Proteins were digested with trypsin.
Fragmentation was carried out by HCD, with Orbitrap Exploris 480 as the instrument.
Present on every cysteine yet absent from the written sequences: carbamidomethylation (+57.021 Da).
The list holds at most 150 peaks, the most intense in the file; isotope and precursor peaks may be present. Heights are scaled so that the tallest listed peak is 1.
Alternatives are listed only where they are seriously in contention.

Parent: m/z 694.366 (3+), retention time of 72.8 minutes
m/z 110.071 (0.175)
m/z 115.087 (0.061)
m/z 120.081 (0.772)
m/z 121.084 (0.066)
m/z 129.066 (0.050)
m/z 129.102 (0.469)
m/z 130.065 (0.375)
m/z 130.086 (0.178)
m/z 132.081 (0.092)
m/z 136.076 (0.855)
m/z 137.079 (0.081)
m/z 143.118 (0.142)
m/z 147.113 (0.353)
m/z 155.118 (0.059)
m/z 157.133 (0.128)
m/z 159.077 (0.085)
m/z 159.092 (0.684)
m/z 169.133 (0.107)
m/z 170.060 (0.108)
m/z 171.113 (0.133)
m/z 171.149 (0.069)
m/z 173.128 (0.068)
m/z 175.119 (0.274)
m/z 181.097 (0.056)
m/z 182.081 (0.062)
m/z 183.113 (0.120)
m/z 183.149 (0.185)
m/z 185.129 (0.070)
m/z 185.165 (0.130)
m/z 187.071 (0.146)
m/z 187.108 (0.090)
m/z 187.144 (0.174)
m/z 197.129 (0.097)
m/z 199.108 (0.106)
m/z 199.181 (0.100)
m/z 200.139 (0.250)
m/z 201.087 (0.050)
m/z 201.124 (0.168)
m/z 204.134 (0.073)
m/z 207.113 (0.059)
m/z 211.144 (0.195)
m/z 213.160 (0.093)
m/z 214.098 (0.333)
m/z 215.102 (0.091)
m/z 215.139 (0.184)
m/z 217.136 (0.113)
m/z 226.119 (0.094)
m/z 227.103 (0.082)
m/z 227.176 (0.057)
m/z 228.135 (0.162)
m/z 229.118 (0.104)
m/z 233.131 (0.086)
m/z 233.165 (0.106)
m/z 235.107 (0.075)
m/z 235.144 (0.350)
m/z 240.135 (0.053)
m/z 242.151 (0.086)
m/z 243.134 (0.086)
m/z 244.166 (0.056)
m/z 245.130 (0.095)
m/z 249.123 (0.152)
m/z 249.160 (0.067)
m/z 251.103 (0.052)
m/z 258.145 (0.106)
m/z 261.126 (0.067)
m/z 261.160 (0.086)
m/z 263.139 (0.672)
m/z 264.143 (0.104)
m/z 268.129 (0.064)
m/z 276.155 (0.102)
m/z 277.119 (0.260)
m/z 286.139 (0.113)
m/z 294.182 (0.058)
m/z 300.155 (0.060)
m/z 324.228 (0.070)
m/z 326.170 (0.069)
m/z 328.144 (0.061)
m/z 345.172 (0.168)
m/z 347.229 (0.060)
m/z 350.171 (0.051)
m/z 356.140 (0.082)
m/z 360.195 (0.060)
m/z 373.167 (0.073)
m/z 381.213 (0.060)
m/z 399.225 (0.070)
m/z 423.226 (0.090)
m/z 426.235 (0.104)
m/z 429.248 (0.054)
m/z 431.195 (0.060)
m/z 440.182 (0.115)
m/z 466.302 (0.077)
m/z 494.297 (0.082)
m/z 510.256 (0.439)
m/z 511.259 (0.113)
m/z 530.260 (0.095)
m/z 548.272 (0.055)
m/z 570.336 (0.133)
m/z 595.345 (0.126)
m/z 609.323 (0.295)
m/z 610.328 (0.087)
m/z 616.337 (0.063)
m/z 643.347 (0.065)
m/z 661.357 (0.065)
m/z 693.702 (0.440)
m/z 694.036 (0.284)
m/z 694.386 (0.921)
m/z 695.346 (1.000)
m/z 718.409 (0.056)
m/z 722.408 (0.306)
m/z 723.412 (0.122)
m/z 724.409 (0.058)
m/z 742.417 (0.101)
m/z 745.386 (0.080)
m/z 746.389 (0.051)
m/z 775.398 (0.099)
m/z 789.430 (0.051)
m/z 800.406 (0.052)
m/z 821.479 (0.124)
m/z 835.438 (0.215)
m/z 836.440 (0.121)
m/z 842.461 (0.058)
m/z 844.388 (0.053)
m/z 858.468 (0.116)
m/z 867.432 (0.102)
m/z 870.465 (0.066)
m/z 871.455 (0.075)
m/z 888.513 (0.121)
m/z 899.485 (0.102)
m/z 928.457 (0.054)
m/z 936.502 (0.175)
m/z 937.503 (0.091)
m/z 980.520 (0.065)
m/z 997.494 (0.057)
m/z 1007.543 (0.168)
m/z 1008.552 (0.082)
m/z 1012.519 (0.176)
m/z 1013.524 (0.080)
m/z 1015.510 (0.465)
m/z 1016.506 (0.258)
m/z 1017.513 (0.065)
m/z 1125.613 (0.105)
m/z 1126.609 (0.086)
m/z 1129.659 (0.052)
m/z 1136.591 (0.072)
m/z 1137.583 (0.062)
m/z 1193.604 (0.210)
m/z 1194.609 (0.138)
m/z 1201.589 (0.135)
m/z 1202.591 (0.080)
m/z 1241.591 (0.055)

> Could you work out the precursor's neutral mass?
The expression (m/z − 1.00728) × 3 evaluates to 2080.076 Da.

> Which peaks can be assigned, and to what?
147.113	y1 +K
276.155	y2 +E
423.226	y3 +F
510.256	y4 +S
609.323	y5 +V
722.408	y6 +L
821.479	y7 +V
936.502	y8 +D
1007.543	y9 +A
1136.591	y10 +E
1193.604	y11 +G
263.139	b2 +VY
350.171	b3 +S
548.272	b5 +PT
661.357	b6 +I
775.398	b7 +N
129.102	y1-H2O
130.086	y1-NH3
258.145	y2-H2O
245.130	b2-H2O
530.260	b5-H2O
643.347	b6-H2O
870.465	b8-H2O
871.455	b8-NH3
235.144	a2
268.129	int SPT-H2O
286.139	int SPT
300.155	int LGE
399.225	int SPTI
426.235	int PTIN
120.081	F immonium
136.076	Y immonium
121.084	F immonium iso1
137.079	Y immonium iso1
264.143	b2 iso1
511.259	y4 iso1
610.328	y5 iso1
723.412	y6 iso1
724.409	y6 iso2
937.503	y8 iso1
1008.552	y9 iso1
1194.609	y11 iso1

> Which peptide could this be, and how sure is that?
VYSPTINLGEADVLVSFEK
Conf.: 0.99

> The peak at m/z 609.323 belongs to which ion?
m/z: 609.323 | Ion: y5 | Description: the last 5 residues (VSFEK), charge 1+